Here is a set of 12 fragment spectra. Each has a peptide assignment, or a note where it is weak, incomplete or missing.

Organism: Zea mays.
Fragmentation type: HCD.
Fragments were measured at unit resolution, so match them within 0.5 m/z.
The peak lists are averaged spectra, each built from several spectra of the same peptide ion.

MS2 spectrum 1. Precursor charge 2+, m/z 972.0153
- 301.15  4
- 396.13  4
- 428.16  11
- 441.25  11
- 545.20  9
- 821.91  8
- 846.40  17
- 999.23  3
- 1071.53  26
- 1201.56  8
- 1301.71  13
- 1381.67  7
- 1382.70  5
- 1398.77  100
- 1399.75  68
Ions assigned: [(1398.77, "y(13)"), (1399.75, "y(13) isotope"), (1071.53, "y(10)"), (1301.71, "y(12)"), (545.20, "b(6)"), (821.91, "y(15)^2"), (1381.67, "y(13)-NH3"), (1382.70, "y(13)-NH3 isotope"), (301.15, "b(4)")]
Match: VGSGPFPTELLGNTGDLLR
P(correct): 0.60

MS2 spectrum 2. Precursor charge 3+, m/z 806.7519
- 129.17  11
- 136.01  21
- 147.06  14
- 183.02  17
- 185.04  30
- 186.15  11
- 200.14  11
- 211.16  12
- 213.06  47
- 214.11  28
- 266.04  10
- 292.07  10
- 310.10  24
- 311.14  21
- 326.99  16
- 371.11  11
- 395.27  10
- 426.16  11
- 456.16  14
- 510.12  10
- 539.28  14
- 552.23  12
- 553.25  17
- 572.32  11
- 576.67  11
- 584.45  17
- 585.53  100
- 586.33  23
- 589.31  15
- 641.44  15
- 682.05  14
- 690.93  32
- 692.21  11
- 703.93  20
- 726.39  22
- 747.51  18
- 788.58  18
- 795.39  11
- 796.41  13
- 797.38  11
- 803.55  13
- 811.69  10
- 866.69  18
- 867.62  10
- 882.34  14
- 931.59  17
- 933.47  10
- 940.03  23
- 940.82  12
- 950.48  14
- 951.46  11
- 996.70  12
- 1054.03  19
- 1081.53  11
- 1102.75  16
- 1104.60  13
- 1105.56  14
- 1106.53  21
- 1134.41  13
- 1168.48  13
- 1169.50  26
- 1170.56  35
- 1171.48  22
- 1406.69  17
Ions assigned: [(213.06, "b(2)"), (185.04, "a(2)"), (726.39, "y(6)"), (703.93, "y(13)^2"), (1054.03, "y(19)^2"), (747.51, "y(14)^2"), (788.58, "b(15)-H2O^2"), (584.45, "y(16)^3"), (1406.69, "y(13)"), (931.59, "y(17)-H2O^2"), (589.31, "y(5)"), (539.28, "b(5)"), (147.06, "y(1)"), (882.34, "y(8)"), (572.32, "y(5)-NH3"), (129.17, "y(1)-H2O"), (426.16, "b(4)"), (1081.53, "y(10)"), (811.69, "y(15)^2"), (395.27, "y(3)")]
Match: VLVNIEQ[+0.9840]QSPDIAQGVHGHFTK
P(correct): 0.45
Next best: VLVNIEQQ[+0.9840]SPDIAQGVHGHFTK [0.45]; VLVN[+0.9840]IEQQSPDIAQGVHGHFTK [0.05]
Localization is not certain.

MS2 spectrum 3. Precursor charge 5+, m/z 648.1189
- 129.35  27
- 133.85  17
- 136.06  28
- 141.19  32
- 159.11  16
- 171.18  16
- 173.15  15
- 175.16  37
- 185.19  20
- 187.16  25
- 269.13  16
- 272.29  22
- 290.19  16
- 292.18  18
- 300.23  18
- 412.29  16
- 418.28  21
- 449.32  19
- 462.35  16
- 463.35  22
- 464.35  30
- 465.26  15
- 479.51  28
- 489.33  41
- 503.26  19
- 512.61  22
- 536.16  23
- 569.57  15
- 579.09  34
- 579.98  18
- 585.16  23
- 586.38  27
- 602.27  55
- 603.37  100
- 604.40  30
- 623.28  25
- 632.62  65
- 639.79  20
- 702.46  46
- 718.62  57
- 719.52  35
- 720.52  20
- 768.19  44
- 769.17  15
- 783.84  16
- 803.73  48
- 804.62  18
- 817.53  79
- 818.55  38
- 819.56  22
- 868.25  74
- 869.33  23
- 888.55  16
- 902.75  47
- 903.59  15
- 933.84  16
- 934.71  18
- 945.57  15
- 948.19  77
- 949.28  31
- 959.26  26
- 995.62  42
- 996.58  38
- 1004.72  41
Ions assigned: [(603.37, "y(5)"), (817.53, "y(7)"), (948.19, "b(17)^2"), (868.25, "b(16)^2"), (632.62, "b(17)^3"), (718.62, "b(13)^2"), (803.73, "b(15)^2"), (702.46, "y(6)"), (768.19, "b(14)^2"), (995.62, "b(18)-H2O^2"), (489.33, "y(4)"), (1004.72, "b(18)^2"), (818.55, "y(7) isotope"), (175.16, "y(1)"), (579.09, "b(16)^3"), (604.40, "y(5) isotope"), (586.38, "y(5)-NH3"), (959.26, "y(18)^2"), (418.28, "y(3)"), (449.32, "b(4)"), (290.19, "y(2)"), (888.55, "y(8)"), (159.11, "immonium W"), (171.18, "a(2)"), (945.57, "y(9)")]
Match: TPLHVAALHGWHDVAEC[+57.0215]LVANGADVNAQDR
P(correct): 0.99
PTMs: carbamidomethylation on C17; Chemical formula: C139H214N44O44S; Backbone bonds with an ion: 17 of 29

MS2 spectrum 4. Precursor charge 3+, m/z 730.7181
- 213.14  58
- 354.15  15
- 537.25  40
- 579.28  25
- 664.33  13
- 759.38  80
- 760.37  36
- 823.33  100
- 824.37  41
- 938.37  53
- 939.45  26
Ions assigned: [(823.33, "y(7)"), (213.14, "b(2)"), (938.37, "y(8)"), (824.37, "y(7) isotope"), (537.25, "b(6)-H2O"), (939.45, "y(8) isotope"), (579.28, "y(5)")]
Match: VLSVVGILQDEVDPM[+15.9949]VSVM[+15.9949]K
P(correct): 0.60

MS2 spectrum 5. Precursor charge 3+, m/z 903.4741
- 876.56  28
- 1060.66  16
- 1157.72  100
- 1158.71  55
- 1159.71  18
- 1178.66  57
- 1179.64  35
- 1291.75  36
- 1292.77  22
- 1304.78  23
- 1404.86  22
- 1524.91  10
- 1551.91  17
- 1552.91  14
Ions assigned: [(1157.72, "y(11)"), (1178.66, "b(10)"), (1158.71, "y(11) isotope"), (1291.75, "b(11)"), (1179.64, "b(10) isotope"), (876.56, "y(8)"), (1304.78, "y(12)"), (1292.77, "b(11) isotope"), (1404.86, "b(12)"), (1551.91, "b(13)"), (1060.66, "y(10)"), (1552.91, "b(13) isotope")]
Match: RLYQMQETGALLFPAINVNDSVTK
P(correct): 0.90
PTMs: none; Chemical formula: C120H194N32O37S; Backbone bonds with an ion: 6 of 23

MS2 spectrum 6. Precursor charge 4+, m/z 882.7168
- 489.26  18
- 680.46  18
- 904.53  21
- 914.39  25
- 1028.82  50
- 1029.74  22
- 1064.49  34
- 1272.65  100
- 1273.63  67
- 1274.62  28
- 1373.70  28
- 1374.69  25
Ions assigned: [(1272.65, "y(11)"), (1273.63, "y(11) isotope"), (1028.82, "b(19)^2"), (1373.70, "y(12)"), (914.39, "b(9)-NH3"), (1374.69, "y(12) isotope"), (904.53, "b(17)-H2O^2"), (489.26, "y(4)"), (680.46, "b(19)-NH3^3 or b(19)-H2O^3")]
Match: RQPLGPKPGFM[+15.9949]VEGTTIETVTPIPYDVVNDLK
P(correct): 0.60

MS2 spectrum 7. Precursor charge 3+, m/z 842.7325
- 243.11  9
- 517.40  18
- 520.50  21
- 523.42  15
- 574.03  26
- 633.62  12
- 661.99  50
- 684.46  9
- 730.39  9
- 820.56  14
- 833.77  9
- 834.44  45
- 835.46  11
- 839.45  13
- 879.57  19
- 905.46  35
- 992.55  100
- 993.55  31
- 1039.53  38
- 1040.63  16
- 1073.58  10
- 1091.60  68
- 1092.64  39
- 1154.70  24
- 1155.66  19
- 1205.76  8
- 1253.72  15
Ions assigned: [(992.55, "y(9)"), (1091.60, "y(10)"), (661.99, "b(10)^2"), (834.44, "y(7)"), (1092.64, "y(10) isotope"), (1039.53, "b(8)"), (905.46, "y(8)"), (993.55, "y(9) isotope"), (1154.70, "y(19)-H2O^2"), (520.50, "b(8)^2"), (879.57, "b(7)"), (517.40, "y(4)"), (1040.63, "b(8) isotope"), (835.46, "y(7) isotope"), (1073.58, "y(10)-H2O"), (730.39, "y(6)-NH3"), (684.46, "y(17)^3")]
Match: TVQFHHEC[+57.0215]PWIVSASDDQTIR
P(correct): 0.90
PTMs: carbamidomethylation on C8; Chemical formula: C110H164N32O35S; Backbone bonds with an ion: 9 of 20

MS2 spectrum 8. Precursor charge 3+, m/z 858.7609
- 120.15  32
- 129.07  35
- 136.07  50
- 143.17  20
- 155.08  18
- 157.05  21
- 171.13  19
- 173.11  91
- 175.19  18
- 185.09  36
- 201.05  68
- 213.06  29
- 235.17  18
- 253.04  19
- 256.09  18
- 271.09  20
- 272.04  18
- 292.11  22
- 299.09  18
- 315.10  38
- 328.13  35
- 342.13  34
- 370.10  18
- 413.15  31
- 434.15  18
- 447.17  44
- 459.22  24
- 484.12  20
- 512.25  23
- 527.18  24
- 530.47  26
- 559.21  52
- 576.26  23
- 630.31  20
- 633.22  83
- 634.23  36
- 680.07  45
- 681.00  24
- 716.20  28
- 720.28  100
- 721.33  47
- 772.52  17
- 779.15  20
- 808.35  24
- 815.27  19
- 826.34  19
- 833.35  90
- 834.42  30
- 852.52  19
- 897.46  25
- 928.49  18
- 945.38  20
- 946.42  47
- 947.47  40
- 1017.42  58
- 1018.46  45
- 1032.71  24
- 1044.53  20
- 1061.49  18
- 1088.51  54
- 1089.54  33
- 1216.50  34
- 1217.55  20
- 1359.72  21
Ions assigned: [(720.28, "y(7)"), (173.11, "a(2)"), (833.35, "y(8)"), (633.22, "y(6)"), (201.05, "b(2)"), (1017.42, "y(10)"), (1088.51, "y(11)"), (559.21, "y(5)-NH3 or b(11)^2"), (136.07, "immonium Y"), (721.33, "y(7) isotope"), (946.42, "y(9)"), (1018.46, "y(10) isotope"), (680.07, "b(14)^2"), (447.17, "y(4)"), (315.10, "b(3)"), (634.23, "y(6) isotope"), (129.07, "y(1)-H2O"), (1216.50, "y(12)"), (1089.54, "y(11) isotope"), (834.42, "y(8) isotope"), (897.46, "b(9)"), (527.18, "b(5)"), (808.35, "b(8)-H2O"), (576.26, "y(5)"), (1217.55, "y(12) isotope"), (630.31, "b(13)^2"), (826.34, "b(8)"), (815.27, "y(8)-H2O or b(17)^2")]
Match: SINPDEAVAYGAAVQAAILSGEGNQ[+0.9840]K
P(correct): 0.60
Next best: SINPDEAVAYGAAVQAAILSGEGN[+0.9840]QK [0.40]
Localization is not certain.

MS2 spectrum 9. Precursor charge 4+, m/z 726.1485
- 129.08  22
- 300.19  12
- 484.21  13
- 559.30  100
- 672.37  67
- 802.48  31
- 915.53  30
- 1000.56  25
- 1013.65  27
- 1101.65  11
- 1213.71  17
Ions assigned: [(559.30, "y(6)"), (672.37, "y(7)"), (1013.65, "y(10)"), (1000.56, "b(11)"), (129.08, "a(2)"), (1213.71, "y(12)"), (300.19, "y(3)-NH3")]
Match: VGTGAPVYLAAVLEYLAAEVLELAGNAAR
P(correct): 0.60

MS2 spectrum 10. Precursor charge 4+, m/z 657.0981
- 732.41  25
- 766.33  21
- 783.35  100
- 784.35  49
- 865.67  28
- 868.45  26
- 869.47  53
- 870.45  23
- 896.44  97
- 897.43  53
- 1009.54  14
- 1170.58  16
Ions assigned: [(783.35, "b(7)"), (896.44, "b(8)"), (869.47, "y(8)"), (897.43, "b(8) isotope"), (784.35, "b(7) isotope"), (865.67, "y(16)^2"), (868.45, "a(8)"), (732.41, "y(7)"), (870.45, "y(8) isotope"), (766.33, "b(7)-NH3"), (1170.58, "y(11)"), (1009.54, "b(9)")]
Match: VIHDNFGIIEGLM[+15.9949]TTVHAITATQK
P(correct): 0.90
PTMs: oxidation on M13; Chemical formula: C116H189N31O36S; Backbone bonds with an ion: 6 of 23; Protein: Glyceraldehyde-3-phosphate dehydrogenase 2, cytosolic (GAPC2, Q09054)

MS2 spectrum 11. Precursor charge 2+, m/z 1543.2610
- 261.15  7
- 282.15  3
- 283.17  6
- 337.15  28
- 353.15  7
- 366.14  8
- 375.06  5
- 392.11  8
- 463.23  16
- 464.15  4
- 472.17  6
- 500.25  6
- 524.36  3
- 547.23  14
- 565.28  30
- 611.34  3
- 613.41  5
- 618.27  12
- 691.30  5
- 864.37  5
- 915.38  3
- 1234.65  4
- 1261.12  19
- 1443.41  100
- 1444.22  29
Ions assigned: [(1443.41, "y(28)^2"), (565.28, "b(6)"), (1261.12, "y(24)^2"), (463.23, "y(4)"), (547.23, "b(6)-H2O"), (392.11, "y(3)"), (261.15, "y(2)"), (691.30, "y(6)"), (375.06, "y(3)-NH3"), (464.15, "y(4) isotope"), (1234.65, "y(11)"), (915.38, "y(8)-H2O")]
Match: TVPPAVPGVVFLSGGQSEEEATQNLDAMNK
P(correct): 0.60

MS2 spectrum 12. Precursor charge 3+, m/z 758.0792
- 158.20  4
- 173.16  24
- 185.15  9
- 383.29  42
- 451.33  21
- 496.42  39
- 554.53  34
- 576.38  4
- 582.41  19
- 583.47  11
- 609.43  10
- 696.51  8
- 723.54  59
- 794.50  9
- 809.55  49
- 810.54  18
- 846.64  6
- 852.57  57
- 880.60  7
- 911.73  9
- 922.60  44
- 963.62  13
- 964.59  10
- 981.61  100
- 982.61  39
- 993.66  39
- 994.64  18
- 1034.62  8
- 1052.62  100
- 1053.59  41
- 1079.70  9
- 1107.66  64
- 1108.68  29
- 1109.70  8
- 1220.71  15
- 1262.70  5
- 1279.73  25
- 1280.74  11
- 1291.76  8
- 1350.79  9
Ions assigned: [(981.61, "y(8)"), (1052.62, "y(9)"), (1107.66, "b(10)"), (723.54, "y(6)"), (852.57, "y(7)"), (809.55, "b(7)"), (922.60, "b(8)"), (383.29, "y(3)"), (1053.59, "y(9) isotope"), (982.61, "y(8) isotope"), (993.66, "b(9)"), (496.42, "y(4)"), (554.53, "b(10)^2"), (1108.68, "b(10) isotope"), (1279.73, "y(11)"), (173.16, "a(2)"), (451.33, "b(4)"), (582.41, "b(5)"), (810.54, "b(7) isotope"), (994.64, "b(9) isotope"), (1220.71, "b(11)"), (963.62, "y(8)-H2O"), (1280.74, "y(11) isotope"), (911.73, "y(16)^2"), (1079.70, "a(10)"), (1350.79, "y(12)"), (1034.62, "y(9)-H2O"), (1291.76, "b(12)"), (1262.70, "y(11)-NH3"), (158.20, "y(1)-NH3")]
Match: SILHMLNLANLAEEVQIAHR
P(correct): 0.99
PTMs: none; Chemical formula: C99H166N30O29S; Backbone bonds with an ion: 12 of 19; Protein: Phosphoenolpyruvate carboxylase 1 (PEP1, P04711)